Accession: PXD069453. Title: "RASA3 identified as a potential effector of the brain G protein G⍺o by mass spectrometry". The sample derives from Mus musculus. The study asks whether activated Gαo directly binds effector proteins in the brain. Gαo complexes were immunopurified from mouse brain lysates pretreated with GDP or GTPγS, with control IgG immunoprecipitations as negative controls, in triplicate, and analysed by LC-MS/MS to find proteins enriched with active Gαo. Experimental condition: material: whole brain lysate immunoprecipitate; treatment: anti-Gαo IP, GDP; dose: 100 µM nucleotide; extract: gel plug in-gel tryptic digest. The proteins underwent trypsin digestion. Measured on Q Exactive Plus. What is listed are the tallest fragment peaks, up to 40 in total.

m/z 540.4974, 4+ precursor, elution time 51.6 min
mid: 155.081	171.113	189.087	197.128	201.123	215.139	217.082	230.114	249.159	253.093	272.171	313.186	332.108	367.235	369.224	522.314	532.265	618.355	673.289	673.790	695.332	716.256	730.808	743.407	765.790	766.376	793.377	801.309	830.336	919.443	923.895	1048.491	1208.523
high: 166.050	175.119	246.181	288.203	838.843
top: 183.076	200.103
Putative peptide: AQLGISEDHC(+57.02)EGEDRSEVK, 99%
Mods: carbamidomethylation on C10
Chemical formula: C86H139N27O36S
Calculated monoisotopic mass: 2157.9597 Da
Error: +0.4 ppm
Matched intensity: 64%
Bonds covered: 10 of 18
Taxon: Mus musculus
Observed mass: 2157.960 Da
Order taken from the database: A1-Q2, G4-I5, S6-E7, G12-D14, R15-E17, V18-K19
Peak identities: 171.113 -> int. LG | 183.076 -> b2-NH3 | 189.087 -> int. SE-CO | 200.103 -> b2 | 201.123 -> int. IS | 217.082 -> int. SE | 246.181 -> y2 | 253.093 -> int. DH | 313.186 -> b3 | 332.108 -> int. SED | 618.355 -> y5 | 673.289 -> y11++ | 673.790 -> y11++ isotope | 730.808 -> y12++ | 830.336 -> y14-NH3++ | 838.843 -> y14++ | 919.443 -> y8 | 923.895 -> y16++ | 1048.491 -> y9 | 1208.523 -> y10